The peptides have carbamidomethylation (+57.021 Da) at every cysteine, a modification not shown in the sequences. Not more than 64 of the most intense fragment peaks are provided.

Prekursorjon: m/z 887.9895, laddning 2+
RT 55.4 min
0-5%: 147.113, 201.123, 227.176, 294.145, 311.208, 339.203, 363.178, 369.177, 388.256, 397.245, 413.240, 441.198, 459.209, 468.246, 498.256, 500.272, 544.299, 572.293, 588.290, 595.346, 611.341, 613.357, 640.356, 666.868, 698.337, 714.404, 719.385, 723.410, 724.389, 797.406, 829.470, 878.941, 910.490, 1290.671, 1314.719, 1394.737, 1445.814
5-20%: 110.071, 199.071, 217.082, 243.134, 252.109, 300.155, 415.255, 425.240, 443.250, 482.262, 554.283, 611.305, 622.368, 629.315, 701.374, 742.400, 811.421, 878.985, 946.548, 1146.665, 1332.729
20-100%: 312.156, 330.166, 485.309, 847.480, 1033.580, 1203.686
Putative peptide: ESLLEGLSVPQHPGAIK
P(correct): 99%
Modifications: none | Chemical formula: C79H131N21O25 | Precursor neutral mass: 1773.964 Da | Stretches of unproven order: E1-S2, P10-Q11, G14-I16
Fragment assignments: 110.071 imm(H); 147.113 y1; 199.071 b2-H2O; 201.123 int. SL; 217.082 b2; 227.176 int. LL; 243.134 int. LE; 300.155 int. LEG; 312.156 b3-H2O; 330.166 b3; 339.203 int. PGAI; 363.178 int. PQH; 388.256 y4; 397.245 int. LSVP; 413.240 int. LLEG; 415.255 a4; 425.240 b4-H2O; 443.250 b4; 485.309 y5; 544.299 a5; 554.283 b5-H2O; 572.293 b5; 588.290 int. PQHPGA; 611.305 b6-H2O; 622.368 y6; 629.315 b6; 666.868 y13^2+; 714.404 y14-H2O^2+; 723.410 y14^2+; 724.389 b7-H2O; 742.400 b7; 811.421 b8-H2O; 847.480 y8; 878.985 parent-H2O^2+; 910.490 b9-H2O; 946.548 y9; 1033.580 y10; 1146.665 y11; 1203.686 y12; 1290.671 b12; 1314.719 y13-H2O; 1332.729 y13; 1445.814 y14

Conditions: Organisms in this study: Sulfurospirillum multivorans and Sulfurospirillum cavolei NBRC 109482. Recorded for this sample: material: cells; extract: crude extract, short SDS gel cleanup. Proteolysis was carried out with trypsin. Precursors were fragmented using HCD; instrument: Orbitrap Fusion.